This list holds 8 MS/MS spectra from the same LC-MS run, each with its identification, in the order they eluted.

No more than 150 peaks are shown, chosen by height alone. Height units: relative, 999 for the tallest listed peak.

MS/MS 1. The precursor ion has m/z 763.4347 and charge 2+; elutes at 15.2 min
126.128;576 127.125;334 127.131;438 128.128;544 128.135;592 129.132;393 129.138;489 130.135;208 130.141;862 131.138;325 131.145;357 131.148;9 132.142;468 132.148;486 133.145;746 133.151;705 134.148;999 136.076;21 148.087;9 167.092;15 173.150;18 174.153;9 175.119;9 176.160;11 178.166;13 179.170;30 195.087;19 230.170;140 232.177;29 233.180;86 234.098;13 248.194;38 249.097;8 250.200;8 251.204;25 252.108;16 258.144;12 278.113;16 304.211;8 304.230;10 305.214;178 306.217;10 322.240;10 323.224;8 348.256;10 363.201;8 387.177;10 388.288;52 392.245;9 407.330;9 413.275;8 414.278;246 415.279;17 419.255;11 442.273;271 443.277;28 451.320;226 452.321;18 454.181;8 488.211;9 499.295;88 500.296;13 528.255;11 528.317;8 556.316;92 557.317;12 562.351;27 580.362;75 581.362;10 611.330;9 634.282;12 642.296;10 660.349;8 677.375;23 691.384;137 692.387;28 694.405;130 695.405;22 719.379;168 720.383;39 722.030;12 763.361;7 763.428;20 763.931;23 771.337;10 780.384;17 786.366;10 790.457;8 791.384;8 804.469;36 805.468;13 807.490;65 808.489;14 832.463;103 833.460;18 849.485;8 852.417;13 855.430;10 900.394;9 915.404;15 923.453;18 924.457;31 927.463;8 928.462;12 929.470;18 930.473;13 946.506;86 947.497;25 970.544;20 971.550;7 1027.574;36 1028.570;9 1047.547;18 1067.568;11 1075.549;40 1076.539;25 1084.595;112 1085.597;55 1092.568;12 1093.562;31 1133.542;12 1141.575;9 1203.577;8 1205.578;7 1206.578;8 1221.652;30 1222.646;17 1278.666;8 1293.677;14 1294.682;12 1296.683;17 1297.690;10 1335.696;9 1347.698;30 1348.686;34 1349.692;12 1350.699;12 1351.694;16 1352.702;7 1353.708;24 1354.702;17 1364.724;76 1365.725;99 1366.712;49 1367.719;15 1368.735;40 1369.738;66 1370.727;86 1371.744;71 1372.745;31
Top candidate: (+304.21)-HGGYLNEK(+304.21) (confidence 99%)
Precursor error: +0.2 ppm | Precursor neutral mass: 1524.855 Da | Order not shown by the fragments: none
Matched peaks:
  451.320 y1
  580.362 y2
  694.405 y3
  807.490 y4
  970.544 y5
  1027.574 y6
  1084.595 y7
  442.273 b1
  499.295 b2
  556.316 b3
  719.379 b4
  832.463 b5
  946.506 b6
  1075.549 b7
  562.351 y2-H2O
  677.375 y3-NH3
  790.457 y4-NH3
  1067.568 y7-NH3
  414.278 a1
  528.317 a3
  691.384 a4
  804.469 a5
  1047.547 a7
  278.113 int(GGY)
  136.076 immonium Y
  305.214 whole tag
  126.128 reporter ion
  127.125 reporter ion
  127.131 reporter ion
  128.128 reporter ion
  128.135 reporter ion
  129.132 reporter ion
  129.138 reporter ion
  130.135 reporter ion
  130.141 reporter ion
  131.138 reporter ion
  131.145 reporter ion
  131.148 reporter ion
  132.142 reporter ion
  132.148 reporter ion
  133.145 reporter ion
  133.151 reporter ion
  134.148 reporter ion
  306.217 whole tag isotope
  415.279 a1 isotope
  443.277 b1 isotope
  452.321 y1 isotope
  500.296 b2 isotope
  557.317 b3 isotope
  581.362 y2 isotope
  692.387 a4 isotope
  695.405 y3 isotope
  720.383 b4 isotope
  805.468 a5 isotope
  808.489 y4 isotope
  833.460 b5 isotope
  971.550 y5 isotope
  1028.570 y6 isotope
  1085.597 y7 isotope

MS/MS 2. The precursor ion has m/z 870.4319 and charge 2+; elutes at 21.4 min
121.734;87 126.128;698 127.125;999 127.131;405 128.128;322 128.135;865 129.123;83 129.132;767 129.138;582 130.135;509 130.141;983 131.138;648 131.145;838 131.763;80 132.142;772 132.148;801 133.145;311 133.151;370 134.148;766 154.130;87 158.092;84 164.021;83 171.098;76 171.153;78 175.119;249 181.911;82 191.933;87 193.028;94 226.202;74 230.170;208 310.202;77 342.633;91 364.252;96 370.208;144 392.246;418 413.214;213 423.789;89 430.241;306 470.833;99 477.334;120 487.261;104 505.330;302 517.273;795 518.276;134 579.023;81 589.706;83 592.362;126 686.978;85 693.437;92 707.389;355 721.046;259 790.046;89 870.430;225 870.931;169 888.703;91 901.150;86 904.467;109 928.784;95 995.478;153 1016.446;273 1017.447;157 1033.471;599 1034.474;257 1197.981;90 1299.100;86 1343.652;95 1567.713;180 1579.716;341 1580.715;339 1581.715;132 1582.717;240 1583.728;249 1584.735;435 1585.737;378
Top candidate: (+304.21)-SISDQC(+57.02)VESPTGR (confidence 99%)
Precursor error: +0.7 ppm | Precursor neutral mass: 1738.849 Da | Order not shown by the fragments: Q5-C6, V7-E8, P10-G12
Matched peaks:
  175.119 y1
  430.241 y4
  517.273 y5
  1033.471 y9
  392.246 b1
  505.330 b2
  592.362 b3
  707.389 b4
  995.478 b6
  158.092 y1-NH3
  413.214 y4-NH3
  1016.446 y9-NH3
  364.252 a1
  477.334 a2
  870.430 prec^2+
  126.128 reporter ion
  127.125 reporter ion
  127.131 reporter ion
  128.128 reporter ion
  128.135 reporter ion
  129.132 reporter ion
  129.138 reporter ion
  130.135 reporter ion
  130.141 reporter ion
  131.138 reporter ion
  131.145 reporter ion
  132.142 reporter ion
  132.148 reporter ion
  133.145 reporter ion
  133.151 reporter ion
  134.148 reporter ion
  518.276 y5 isotope
  870.931 prec^2+ isotope
  1017.447 y9-NH3 isotope
  1034.474 y9 isotope

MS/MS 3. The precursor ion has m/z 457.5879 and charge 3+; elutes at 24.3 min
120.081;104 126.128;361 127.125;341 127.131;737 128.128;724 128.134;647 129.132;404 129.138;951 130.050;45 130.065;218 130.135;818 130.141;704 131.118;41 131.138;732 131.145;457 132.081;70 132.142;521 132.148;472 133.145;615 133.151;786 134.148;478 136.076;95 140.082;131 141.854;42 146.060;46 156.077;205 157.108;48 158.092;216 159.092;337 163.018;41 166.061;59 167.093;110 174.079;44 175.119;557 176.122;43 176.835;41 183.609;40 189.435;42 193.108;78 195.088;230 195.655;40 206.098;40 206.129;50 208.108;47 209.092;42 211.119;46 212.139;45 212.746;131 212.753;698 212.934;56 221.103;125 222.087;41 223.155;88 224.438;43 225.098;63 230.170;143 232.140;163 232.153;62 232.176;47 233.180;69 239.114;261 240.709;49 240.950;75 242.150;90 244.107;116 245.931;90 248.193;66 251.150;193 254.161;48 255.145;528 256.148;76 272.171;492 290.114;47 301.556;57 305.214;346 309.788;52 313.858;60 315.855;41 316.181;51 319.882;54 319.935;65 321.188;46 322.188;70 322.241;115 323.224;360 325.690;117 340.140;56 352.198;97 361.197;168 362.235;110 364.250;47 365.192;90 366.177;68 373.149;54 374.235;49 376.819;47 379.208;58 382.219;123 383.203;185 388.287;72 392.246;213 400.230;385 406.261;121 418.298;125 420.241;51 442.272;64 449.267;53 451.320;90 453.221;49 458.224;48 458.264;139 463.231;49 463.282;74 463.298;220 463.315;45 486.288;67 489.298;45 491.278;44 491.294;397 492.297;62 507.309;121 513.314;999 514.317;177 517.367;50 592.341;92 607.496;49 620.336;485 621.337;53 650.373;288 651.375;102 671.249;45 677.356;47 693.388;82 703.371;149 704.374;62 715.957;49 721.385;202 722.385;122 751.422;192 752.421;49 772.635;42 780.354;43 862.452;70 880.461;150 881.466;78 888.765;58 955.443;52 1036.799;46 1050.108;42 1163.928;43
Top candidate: (+304.21)-WETHLQPR (confidence 99%)
Precursor error: -0.6 ppm | Precursor neutral mass: 1369.742 Da | Order not shown by the fragments: none
Matched peaks:
  175.119 y1
  272.171 y2
  400.230 y3
  513.314 y4
  650.373 y5
  325.690 y5^2+
  751.422 y6
  880.461 y7
  491.294 b1
  620.336 b2
  721.385 b3
  157.108 y1-H2O
  158.092 y1-NH3
  254.161 y2-H2O
  255.145 y2-NH3
  382.219 y3-H2O
  383.203 y3-NH3
  862.452 y7-H2O
  703.371 b3-H2O
  463.298 a1
  592.341 a2
  693.388 a3
  211.119 int(TH-CO)
  221.103 int(TH-H2O)
  223.155 int(HL-CO)
  239.114 int(TH)
  242.150 int(LQ)
  251.150 int(HL)
  352.198 int(THL)
  379.208 int(HLQ)
  159.092 immonium W
  305.214 whole tag
  126.128 reporter ion
  127.125 reporter ion
  127.131 reporter ion
  128.128 reporter ion
  128.134 reporter ion
  129.132 reporter ion
  129.138 reporter ion
  130.135 reporter ion
  130.141 reporter ion
  131.138 reporter ion
  131.145 reporter ion
  132.142 reporter ion
  132.148 reporter ion
  133.145 reporter ion
  133.151 reporter ion
  134.148 reporter ion
  176.122 y1 isotope
  256.148 y2-NH3 isotope
  492.297 b1 isotope
  514.317 y4 isotope
  621.337 b2 isotope
  651.375 y5 isotope
  704.374 b3-H2O isotope
  722.385 b3 isotope
  752.421 y6 isotope
  881.466 y7 isotope

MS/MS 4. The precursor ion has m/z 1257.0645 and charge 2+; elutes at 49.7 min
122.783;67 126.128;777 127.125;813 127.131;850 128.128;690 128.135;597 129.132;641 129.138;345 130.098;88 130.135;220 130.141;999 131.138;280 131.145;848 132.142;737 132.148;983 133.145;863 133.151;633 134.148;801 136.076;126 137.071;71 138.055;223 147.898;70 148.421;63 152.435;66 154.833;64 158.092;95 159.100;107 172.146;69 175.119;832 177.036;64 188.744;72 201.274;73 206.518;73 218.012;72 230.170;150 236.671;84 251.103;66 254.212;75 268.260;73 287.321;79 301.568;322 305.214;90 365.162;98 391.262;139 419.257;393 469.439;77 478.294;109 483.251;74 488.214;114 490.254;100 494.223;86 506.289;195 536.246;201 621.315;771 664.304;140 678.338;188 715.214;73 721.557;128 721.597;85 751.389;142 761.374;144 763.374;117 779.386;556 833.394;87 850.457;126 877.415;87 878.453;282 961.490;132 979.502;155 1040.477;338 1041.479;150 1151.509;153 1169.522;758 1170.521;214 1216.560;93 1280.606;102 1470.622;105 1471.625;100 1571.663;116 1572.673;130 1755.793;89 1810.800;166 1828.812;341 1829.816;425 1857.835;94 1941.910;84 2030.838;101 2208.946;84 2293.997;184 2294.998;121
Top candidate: (+304.21)-NSDGTVTWDEYNVQM(+15.99)YDR (confidence 99%)
Precursor error: +0.3 ppm | Precursor neutral mass: 2512.114 Da | Order not shown by the fragments: W8-D9, E10-D17
Matched peaks:
  175.119 y1
  419.257 b1
  506.289 b2
  621.315 b3
  678.338 b4
  779.386 b5
  878.453 b6
  979.502 b7
  1280.606 b9
  158.092 y1-NH3
  536.246 y4-CH4SO
  664.304 y5-CH4SO
  763.374 y6-CH4SO
  877.415 y7-CH4SO
  1040.477 y8-CH4SO
  1169.522 y9-CH4SO
  1470.622 y11-CH4SO
  1828.812 y15-CH4SO
  761.374 b5-H2O
  961.490 b7-H2O
  391.262 a1
  478.294 a2
  751.389 a5
  850.457 a6
  136.076 immonium Y
  305.214 whole tag
  126.128 reporter ion
  127.125 reporter ion
  127.131 reporter ion
  128.128 reporter ion
  128.135 reporter ion
  129.132 reporter ion
  129.138 reporter ion
  130.135 reporter ion
  130.141 reporter ion
  131.138 reporter ion
  131.145 reporter ion
  132.142 reporter ion
  132.148 reporter ion
  133.145 reporter ion
  133.151 reporter ion
  134.148 reporter ion
  1041.479 y8-CH4SO isotope
  1170.521 y9-CH4SO isotope
  1471.625 y11-CH4SO isotope
  1829.816 y15-CH4SO isotope

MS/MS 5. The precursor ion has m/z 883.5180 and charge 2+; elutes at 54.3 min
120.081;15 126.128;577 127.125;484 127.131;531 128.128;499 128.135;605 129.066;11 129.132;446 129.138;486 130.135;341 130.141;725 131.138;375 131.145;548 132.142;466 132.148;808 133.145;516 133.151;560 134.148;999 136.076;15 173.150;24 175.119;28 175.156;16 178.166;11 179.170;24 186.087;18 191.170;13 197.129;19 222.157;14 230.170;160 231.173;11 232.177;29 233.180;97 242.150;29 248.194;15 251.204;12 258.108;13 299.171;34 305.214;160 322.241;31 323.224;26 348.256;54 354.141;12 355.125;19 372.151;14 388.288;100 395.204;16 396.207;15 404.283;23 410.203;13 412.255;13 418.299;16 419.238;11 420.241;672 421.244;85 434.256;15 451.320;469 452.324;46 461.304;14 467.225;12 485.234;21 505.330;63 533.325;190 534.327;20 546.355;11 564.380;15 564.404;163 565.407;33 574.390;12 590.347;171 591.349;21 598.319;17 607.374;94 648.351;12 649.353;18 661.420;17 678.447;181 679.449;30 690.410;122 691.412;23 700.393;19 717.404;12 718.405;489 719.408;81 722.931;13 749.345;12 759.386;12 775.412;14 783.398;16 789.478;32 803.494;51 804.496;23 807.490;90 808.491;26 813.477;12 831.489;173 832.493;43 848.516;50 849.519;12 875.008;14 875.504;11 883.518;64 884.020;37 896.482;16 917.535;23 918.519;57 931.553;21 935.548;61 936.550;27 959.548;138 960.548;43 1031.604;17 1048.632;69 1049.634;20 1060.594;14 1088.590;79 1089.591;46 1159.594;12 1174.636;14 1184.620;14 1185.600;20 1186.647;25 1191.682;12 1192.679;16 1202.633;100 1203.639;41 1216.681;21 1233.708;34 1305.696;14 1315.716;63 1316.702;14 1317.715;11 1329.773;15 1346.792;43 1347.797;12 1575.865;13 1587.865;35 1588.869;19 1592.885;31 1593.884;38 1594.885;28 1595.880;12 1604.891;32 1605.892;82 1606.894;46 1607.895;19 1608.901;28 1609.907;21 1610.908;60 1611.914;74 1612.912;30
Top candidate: (+304.21)-DLGQLQENLK(+304.21) (confidence 99%)
Precursor error: -0.9 ppm | Precursor neutral mass: 1765.021 Da | Order not shown by the fragments: none
Matched peaks:
  451.320 y1
  564.404 y2
  678.447 y3
  807.490 y4
  935.548 y5
  1048.632 y6
  1233.708 y8
  1346.792 y9
  420.241 b1
  533.325 b2
  590.347 b3
  718.405 b4
  831.489 b5
  959.548 b6
  1088.590 b7
  1202.633 b8
  1315.716 b9
  661.420 y3-NH3
  789.478 y4-H2O
  917.535 y5-H2O
  918.519 y5-NH3
  1031.604 y6-NH3
  1216.681 y8-NH3
  1329.773 y9-NH3
  700.393 b4-H2O
  813.477 b5-H2O
  1184.620 b8-H2O
  1185.600 b8-NH3
  505.330 a2
  690.410 a4
  803.494 a5
  931.553 a6
  1060.594 a7
  1174.636 a8
  875.008 prec-NH3^2+
  883.518 prec^2+
  186.087 int(GQ)
  242.150 int(QL)
  258.108 int(QE)
  299.171 int(LGQ)
  354.141 int(QEN-H2O)
  372.151 int(QEN)
  412.255 int(LGQL)
  485.234 int(LQEN)
  305.214 whole tag
  126.128 reporter ion
  127.125 reporter ion
  127.131 reporter ion
  128.128 reporter ion
  128.135 reporter ion
  129.132 reporter ion
  129.138 reporter ion
  130.135 reporter ion
  130.141 reporter ion
  131.138 reporter ion
  131.145 reporter ion
  132.142 reporter ion
  132.148 reporter ion
  133.145 reporter ion
  133.151 reporter ion
  134.148 reporter ion
  421.244 b1 isotope
  452.324 y1 isotope
  534.327 b2 isotope
  565.407 y2 isotope
  591.349 b3 isotope
  679.449 y3 isotope
  691.412 a4 isotope
  719.408 b4 isotope
  804.496 a5 isotope
  808.491 y4 isotope
  832.493 b5 isotope
  875.504 prec-NH3^2+ isotope
  884.020 prec^2+ isotope
  936.550 y5 isotope
  960.548 b6 isotope
  1049.634 y6 isotope
  1089.591 b7 isotope
  1203.639 b8 isotope
  1347.797 y9 isotope

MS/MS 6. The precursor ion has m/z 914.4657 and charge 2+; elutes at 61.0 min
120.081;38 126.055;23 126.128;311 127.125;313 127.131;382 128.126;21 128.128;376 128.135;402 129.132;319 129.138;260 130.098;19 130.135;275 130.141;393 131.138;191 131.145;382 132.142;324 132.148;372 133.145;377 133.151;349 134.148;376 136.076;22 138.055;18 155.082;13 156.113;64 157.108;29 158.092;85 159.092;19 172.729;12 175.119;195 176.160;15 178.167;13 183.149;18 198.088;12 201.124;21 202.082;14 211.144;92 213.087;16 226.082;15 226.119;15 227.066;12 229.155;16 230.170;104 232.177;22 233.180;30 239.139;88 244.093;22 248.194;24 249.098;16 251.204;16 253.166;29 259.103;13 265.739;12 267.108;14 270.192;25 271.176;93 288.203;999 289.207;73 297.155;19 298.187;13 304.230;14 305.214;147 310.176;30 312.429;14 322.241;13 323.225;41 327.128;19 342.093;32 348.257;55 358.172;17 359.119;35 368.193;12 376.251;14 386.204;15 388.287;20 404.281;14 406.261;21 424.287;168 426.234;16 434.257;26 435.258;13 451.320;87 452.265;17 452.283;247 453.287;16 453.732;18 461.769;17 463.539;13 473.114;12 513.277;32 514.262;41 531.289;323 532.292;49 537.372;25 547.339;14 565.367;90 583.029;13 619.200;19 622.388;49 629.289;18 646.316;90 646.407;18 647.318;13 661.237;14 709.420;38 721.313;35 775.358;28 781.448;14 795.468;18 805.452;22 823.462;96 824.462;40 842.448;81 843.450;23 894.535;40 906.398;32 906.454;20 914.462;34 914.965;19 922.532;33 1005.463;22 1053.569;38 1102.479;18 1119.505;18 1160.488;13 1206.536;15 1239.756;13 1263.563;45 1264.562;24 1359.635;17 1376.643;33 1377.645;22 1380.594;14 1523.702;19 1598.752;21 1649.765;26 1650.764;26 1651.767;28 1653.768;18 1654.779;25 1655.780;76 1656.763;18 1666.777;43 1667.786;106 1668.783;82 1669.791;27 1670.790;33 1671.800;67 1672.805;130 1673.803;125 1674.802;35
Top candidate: (+304.21)-FLGSNVMEDQDLR (confidence 99%)
Precursor error: +0.6 ppm | Precursor neutral mass: 1826.917 Da | Order not shown by the fragments: Q10-D11
Matched peaks:
  175.119 y1
  288.203 y2
  531.289 y4
  646.316 y5
  775.358 y6
  906.398 y7
  1005.463 y8
  1119.505 y9
  1206.536 y10
  1263.563 y11
  1376.643 y12
  452.283 b1
  565.367 b2
  622.388 b3
  709.420 b4
  823.462 b5
  922.532 b6
  1053.569 b7
  157.108 y1-H2O
  158.092 y1-NH3
  270.192 y2-H2O
  271.176 y2-NH3
  386.204 y3-NH3
  513.277 y4-H2O
  514.262 y4-NH3
  629.289 y5-NH3
  1102.479 y9-NH3
  805.452 b5-H2O
  1523.702 b11-NH3
  424.287 a1
  537.372 a2
  795.468 a5
  894.535 a6
  914.462 prec^2+
  202.082 int(SN)
  244.093 int(DQ)
  259.103 int(GSN)
  358.172 int(GSNV)
  359.119 int(DQD)
  120.081 immonium F
  305.214 whole tag
  126.128 reporter ion
  127.125 reporter ion
  127.131 reporter ion
  128.126 reporter ion
  128.128 reporter ion
  128.135 reporter ion
  129.132 reporter ion
  129.138 reporter ion
  130.135 reporter ion
  130.141 reporter ion
  131.138 reporter ion
  131.145 reporter ion
  132.142 reporter ion
  132.148 reporter ion
  133.145 reporter ion
  133.151 reporter ion
  134.148 reporter ion
  289.207 y2 isotope
  453.287 b1 isotope
  532.292 y4 isotope
  647.318 y5 isotope
  824.462 b5 isotope
  914.965 prec^2+ isotope
  1264.562 y11 isotope
  1377.645 y12 isotope

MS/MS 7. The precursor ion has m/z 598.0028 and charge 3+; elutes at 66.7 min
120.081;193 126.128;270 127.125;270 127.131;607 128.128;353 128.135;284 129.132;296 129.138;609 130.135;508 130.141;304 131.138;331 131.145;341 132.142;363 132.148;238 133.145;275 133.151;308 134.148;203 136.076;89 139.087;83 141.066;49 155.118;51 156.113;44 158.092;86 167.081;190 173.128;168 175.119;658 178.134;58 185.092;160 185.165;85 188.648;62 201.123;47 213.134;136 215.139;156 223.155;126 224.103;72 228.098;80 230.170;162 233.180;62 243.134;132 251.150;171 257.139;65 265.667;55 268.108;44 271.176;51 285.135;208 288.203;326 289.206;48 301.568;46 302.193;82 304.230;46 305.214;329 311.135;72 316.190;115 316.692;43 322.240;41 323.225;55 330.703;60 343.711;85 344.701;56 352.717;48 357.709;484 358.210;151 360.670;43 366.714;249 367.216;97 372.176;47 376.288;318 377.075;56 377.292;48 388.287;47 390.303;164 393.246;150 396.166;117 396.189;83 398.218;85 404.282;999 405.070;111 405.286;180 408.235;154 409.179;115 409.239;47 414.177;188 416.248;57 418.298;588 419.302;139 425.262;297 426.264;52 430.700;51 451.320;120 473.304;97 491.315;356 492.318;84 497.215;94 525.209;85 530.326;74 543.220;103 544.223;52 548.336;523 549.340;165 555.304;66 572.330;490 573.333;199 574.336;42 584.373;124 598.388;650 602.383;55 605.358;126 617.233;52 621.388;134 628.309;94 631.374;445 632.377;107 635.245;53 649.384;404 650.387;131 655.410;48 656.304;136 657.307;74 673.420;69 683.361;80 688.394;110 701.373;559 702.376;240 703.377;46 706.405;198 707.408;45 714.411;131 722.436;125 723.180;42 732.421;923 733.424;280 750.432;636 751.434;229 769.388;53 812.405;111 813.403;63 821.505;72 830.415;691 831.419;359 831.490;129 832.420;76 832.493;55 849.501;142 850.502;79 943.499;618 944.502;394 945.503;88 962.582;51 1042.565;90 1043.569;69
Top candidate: (+304.21)-VSGTTVLEEFHIR (confidence 99%)
Precursor error: +0.8 ppm | Precursor neutral mass: 1790.987 Da | Order not shown by the fragments: none
Matched peaks:
  175.119 y1
  288.203 y2
  425.262 y3
  213.134 y3^2+
  572.330 y4
  701.373 y5
  830.415 y6
  943.499 y7
  1042.565 y8
  404.282 b1
  491.315 b2
  548.336 b3
  649.384 b4
  750.432 b5
  849.501 b6
  962.582 b7
  158.092 y1-NH3
  271.176 y2-NH3
  408.235 y3-NH3
  555.304 y4-NH3
  683.361 y5-H2O
  812.405 y6-H2O
  473.304 b2-H2O
  530.326 b3-H2O
  631.374 b4-H2O
  732.421 b5-H2O
  831.490 b6-H2O
  376.288 a1
  621.388 a4
  722.436 a5
  821.505 a6
  173.128 int(TV-CO)
  201.123 int(TV)
  215.139 int(LE-CO)
  223.155 int(HI-CO)
  243.134 int(LE)
  251.150 int(HI)
  257.139 int(FH-CO)
  285.135 int(FH)
  372.176 int(LEE)
  396.166 int(EFH-H2O)
  398.218 int(FHI)
  414.177 int(EFH)
  543.220 int(EEFH)
  120.081 immonium F
  305.214 whole tag
  126.128 reporter ion
  127.125 reporter ion
  127.131 reporter ion
  128.128 reporter ion
  128.135 reporter ion
  129.132 reporter ion
  129.138 reporter ion
  130.135 reporter ion
  130.141 reporter ion
  131.138 reporter ion
  131.145 reporter ion
  132.142 reporter ion
  132.148 reporter ion
  133.145 reporter ion
  133.151 reporter ion
  134.148 reporter ion
  289.206 y2 isotope
  377.292 a1 isotope
  405.286 b1 isotope
  409.239 y3-NH3 isotope
  426.264 y3 isotope
  492.318 b2 isotope
  544.223 int(EEFH) isotope
  549.340 b3 isotope
  573.333 y4 isotope
  574.336 y4 2nd isotope
  632.377 b4-H2O isotope
  650.387 b4 isotope
  702.376 y5 isotope
  703.377 y5 2nd isotope
  733.424 b5-H2O isotope
  751.434 b5 isotope
  813.403 y6-H2O isotope
  831.419 y6 isotope
  832.420 y6 2nd isotope
  832.493 b6-H2O isotope
  850.502 b6 isotope
  944.502 y7 isotope
  945.503 y7 2nd isotope
  1043.569 y8 isotope

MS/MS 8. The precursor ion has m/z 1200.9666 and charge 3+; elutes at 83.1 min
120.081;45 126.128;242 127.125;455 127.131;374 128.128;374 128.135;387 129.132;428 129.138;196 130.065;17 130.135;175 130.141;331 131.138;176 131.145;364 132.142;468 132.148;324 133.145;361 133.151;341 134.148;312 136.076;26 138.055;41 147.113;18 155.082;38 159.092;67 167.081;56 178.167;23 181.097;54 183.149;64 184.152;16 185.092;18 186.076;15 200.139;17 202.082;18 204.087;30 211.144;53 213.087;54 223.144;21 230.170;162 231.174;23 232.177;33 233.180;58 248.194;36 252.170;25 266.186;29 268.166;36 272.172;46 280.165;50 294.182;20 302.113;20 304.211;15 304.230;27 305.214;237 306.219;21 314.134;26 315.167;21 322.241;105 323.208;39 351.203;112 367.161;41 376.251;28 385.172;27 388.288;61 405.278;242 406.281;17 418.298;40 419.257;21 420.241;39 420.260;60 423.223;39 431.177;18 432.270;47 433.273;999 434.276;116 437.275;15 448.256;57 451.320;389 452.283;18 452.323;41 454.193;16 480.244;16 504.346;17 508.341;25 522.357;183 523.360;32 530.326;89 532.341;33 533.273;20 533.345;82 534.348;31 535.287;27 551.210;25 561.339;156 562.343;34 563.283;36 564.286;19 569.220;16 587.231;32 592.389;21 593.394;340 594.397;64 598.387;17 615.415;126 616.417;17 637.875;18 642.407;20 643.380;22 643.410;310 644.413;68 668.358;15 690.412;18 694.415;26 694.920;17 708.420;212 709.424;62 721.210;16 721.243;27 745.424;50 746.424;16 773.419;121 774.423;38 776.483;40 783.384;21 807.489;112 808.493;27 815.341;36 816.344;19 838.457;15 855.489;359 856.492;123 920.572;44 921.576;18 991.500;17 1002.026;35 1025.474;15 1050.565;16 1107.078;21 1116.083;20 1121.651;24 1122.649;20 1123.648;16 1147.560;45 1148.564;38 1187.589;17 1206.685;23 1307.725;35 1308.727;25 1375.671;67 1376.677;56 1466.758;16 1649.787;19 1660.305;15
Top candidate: (+304.21)-QPIPDPGLM(+15.99)PLPDTASDLDWSNLVDAAK(+304.21) (confidence 90%)
Precursor error: +2.8 ppm | Precursor neutral mass: 3599.878 Da | Order not shown by the fragments: P4-D5, P6-D19, S21-N22
Matched peaks:
  451.320 y1
  522.357 y2
  593.394 y3
  708.420 y4
  807.489 y5
  920.572 y6
  1121.651 y8
  1307.725 y9
  433.273 b1
  530.326 b2
  643.410 b3
  855.489 b5
  504.346 y2-H2O
  690.412 y4-H2O
  838.457 b5-NH3
  405.278 a1
  615.415 a3
  155.082 int(PG)
  183.149 int(PI-CO)
  185.092 int(PD-CO)
  202.082 int(SN)
  211.144 int(PI)
  213.087 int(PD)
  268.166 int(PGL)
  302.113 int(DW)
  314.134 int(PDT)
  315.167 int(SNL)
  367.161 int(PDPG)
  385.172 int(PDTA)
  423.223 int(PIPD)
  431.177 int(SDLD)
  480.244 int(PDPGL)
  587.231 int(PDTASD)
  159.092 immonium W
  305.214 whole tag
  126.128 reporter ion
  127.125 reporter ion
  127.131 reporter ion
  128.128 reporter ion
  128.135 reporter ion
  129.132 reporter ion
  129.138 reporter ion
  130.135 reporter ion
  130.141 reporter ion
  131.138 reporter ion
  131.145 reporter ion
  132.142 reporter ion
  132.148 reporter ion
  133.145 reporter ion
  133.151 reporter ion
  134.148 reporter ion
  184.152 int(PI-CO) isotope
  306.219 whole tag isotope
  406.281 a1 isotope
  434.276 b1 isotope
  452.323 y1 isotope
  523.360 y2 isotope
  594.397 y3 isotope
  616.417 a3 isotope
  644.413 b3 isotope
  709.424 y4 isotope
  808.493 y5 isotope
  856.492 b5 isotope
  921.576 y6 isotope
  1122.649 y8 isotope
  1123.648 y8 2nd isotope
  1308.727 y9 isotope

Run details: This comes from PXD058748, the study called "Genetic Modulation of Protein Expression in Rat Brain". The origin of the sample is Rattus norvegicus. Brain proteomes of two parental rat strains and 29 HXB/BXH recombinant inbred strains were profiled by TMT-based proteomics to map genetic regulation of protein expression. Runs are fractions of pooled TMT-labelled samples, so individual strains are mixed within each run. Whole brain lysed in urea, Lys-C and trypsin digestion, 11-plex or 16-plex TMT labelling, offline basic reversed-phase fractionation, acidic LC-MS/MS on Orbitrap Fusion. Sample conditions: material: whole brain. Protein digestion was performed with trypsin. Fragmentation by HCD; spectra measured on Orbitrap Fusion.